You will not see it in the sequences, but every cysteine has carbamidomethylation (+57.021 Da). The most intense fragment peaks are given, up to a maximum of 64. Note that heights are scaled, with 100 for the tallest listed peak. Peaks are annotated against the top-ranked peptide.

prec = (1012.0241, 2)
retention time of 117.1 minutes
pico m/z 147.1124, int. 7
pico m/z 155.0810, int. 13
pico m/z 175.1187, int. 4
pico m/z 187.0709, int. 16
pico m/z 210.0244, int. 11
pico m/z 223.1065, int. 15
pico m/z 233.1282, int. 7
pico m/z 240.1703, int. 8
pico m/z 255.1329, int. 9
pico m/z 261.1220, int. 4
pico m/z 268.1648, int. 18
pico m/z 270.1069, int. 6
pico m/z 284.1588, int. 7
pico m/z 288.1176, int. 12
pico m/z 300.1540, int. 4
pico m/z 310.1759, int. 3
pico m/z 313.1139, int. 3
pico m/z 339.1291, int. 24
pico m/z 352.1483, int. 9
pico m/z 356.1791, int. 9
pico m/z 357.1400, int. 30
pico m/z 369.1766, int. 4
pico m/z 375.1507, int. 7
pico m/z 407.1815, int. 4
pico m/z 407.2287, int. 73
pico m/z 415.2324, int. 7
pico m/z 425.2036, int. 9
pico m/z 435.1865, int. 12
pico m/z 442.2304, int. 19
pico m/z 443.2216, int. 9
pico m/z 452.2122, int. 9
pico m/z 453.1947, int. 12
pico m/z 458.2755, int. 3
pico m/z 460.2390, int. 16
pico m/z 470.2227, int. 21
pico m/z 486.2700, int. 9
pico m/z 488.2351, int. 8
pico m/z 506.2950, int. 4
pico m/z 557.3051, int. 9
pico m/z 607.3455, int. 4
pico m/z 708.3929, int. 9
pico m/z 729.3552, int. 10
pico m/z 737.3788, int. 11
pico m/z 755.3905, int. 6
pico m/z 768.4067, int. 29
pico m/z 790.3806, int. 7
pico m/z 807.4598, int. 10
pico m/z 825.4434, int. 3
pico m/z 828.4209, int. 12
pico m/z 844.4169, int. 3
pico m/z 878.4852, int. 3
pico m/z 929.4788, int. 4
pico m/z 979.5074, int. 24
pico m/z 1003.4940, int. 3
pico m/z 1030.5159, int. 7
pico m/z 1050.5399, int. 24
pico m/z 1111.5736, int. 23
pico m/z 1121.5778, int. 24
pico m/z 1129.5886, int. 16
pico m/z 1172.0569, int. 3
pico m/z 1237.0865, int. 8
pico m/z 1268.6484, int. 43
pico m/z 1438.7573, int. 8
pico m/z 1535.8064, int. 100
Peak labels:
ion	m/z
y1	147.1124
y2	310.1759
y3	407.2287
y4	506.2950
y5	607.3455
y6	708.3929
y7	807.4598
y9	979.5074
y10	1050.5399
y11	1121.5778
y12	1268.6484
y14	1438.7573
y15	1535.8064
y15++	768.4067
b2	187.0709
b3	288.1176
b4	375.1507
b5	488.2351
b8	755.3905
b3-H2O	270.1069
b4-H2O	357.1400
b5-H2O	470.2227
b8-H2O	737.3788
a5	460.2390
internal PG	155.0810
internal PY-CO	233.1282
internal PY	261.1220
internal LPG	268.1648
internal PGIF	415.2324
internal PGIFA	486.2700
internal PGIFAA	557.3051
Interpretation: GETSLPGIFAAGDVTTVPYK, 99%
Elemental formula: C92H143N21O30; Error: +1.3 ppm; Cleavages seen: 16 of 19; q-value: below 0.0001; Protein: Alkyl hydroperoxide reductase subunit F (ahpF, Q9I6Z2); Location: 475-494; Organism: Pseudomonas aeruginosa

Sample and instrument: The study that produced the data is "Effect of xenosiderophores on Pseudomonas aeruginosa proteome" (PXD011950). Sample organism: Pseudomonas aeruginosa PAO1. Cells lysed by sonication; protein precipitated with ammonium acetate in methanol, reduced, alkylated and digested with trypsin; nanoLC-MS/MS on an EASY-nLC 1000 with a Q Exactive Plus, label-free shotgun proteomics. The protease here was trypsin.